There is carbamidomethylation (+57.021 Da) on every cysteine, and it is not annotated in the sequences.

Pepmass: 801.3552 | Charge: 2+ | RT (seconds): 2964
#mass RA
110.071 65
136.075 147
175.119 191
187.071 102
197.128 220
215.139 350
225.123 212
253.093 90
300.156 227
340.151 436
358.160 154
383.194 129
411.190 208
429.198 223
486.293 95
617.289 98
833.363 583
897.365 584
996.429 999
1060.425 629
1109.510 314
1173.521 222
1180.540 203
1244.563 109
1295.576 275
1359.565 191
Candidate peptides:
* EIDALYSEM(ox)ETER (prob. 0.99)
Elemental formula: C66H104N16O28S
Calculated mass: 1600.6927 Da
Precursor mass error: +2.0 ppm
Share of listed intensity explained: 89%
Protein match: Long-chain fatty acid CoA ligase, putative (TGME49_243800, S8FA45)
Protein positions: 742-754
Residues whose order the peaks leave open: E1-I2, S7-E12
Fragment assignments: 996.43 = y8-CH4SO; 1060.43 = y8; 897.37 = y7; 833.36 = y7-CH4SO; 340.15 = b3-H2O; 215.14 = a2; 1109.51 = y9-CH4SO; 1295.58 = y11-CH4SO; 300.16 = IDA internal; 429.20 = b4; 1173.52 = y9; 225.12 = b2-H2O; 411.19 = b4-H2O; 175.12 = y1; 1359.57 = y11; 358.16 = b3; 136.08 = imm(Y); 1244.56 = y10; 187.07 = DA internal; 617.29 = y5-CH4SO

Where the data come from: The material is from Toxoplasma gondii ME49. The sample: strain: ME49; extract: in-gel tryptic digest. Protein cleavage by trypsin. Mass spectrometer: Orbitrap Eclipse.